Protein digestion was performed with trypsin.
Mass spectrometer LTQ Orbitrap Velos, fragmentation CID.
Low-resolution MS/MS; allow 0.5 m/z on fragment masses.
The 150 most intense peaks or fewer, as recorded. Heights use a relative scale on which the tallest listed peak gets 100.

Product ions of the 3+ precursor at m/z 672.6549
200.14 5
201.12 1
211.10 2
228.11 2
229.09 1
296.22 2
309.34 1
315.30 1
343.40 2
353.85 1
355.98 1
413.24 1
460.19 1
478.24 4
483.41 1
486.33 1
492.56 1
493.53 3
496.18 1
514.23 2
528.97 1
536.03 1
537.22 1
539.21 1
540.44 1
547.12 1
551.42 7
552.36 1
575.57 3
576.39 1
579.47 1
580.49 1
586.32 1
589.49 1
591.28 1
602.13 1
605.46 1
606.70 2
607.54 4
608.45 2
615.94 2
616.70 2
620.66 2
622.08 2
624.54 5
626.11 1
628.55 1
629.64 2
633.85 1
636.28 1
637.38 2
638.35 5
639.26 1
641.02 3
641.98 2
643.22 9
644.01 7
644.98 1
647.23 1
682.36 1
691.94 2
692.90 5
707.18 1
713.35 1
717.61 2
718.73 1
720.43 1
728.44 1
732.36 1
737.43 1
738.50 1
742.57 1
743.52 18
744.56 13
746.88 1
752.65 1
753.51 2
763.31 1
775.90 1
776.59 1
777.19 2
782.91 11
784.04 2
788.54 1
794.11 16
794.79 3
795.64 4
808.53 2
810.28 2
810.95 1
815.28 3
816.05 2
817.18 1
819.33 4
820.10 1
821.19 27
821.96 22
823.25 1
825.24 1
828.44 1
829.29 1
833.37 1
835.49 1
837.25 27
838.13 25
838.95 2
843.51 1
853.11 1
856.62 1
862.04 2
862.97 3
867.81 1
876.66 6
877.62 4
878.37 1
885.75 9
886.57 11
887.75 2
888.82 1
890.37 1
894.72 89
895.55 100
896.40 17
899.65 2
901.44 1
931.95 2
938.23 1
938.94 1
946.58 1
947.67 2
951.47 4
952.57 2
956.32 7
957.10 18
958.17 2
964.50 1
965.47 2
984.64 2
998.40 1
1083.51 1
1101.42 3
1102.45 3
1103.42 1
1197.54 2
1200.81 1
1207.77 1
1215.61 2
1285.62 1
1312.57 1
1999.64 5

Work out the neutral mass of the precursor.
By the relation M = (m/z − 1.00728) × 3, M is 2014.943 Da.

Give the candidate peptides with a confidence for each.
NLDSTTVAIHDEEIYC[+57.0215]K[+8.0142] 0.99

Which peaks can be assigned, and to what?
m/z 478.24: y3
m/z 1101.42: y8
m/z 551.42: y8++
m/z 643.22: y10++
m/z 692.90: y11++
m/z 743.52: y12++
m/z 794.11: y13++
m/z 837.25: y14++
m/z 894.72: y15++
m/z 951.47: y16++
m/z 228.11: b2
m/z 885.75: y15-H2O++
m/z 211.10: b2-NH3
m/z 200.14: a2
m/z 1102.45: y8 13C

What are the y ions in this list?
y3, y8, y10, y11, y12, y13, y14, y15 and y16.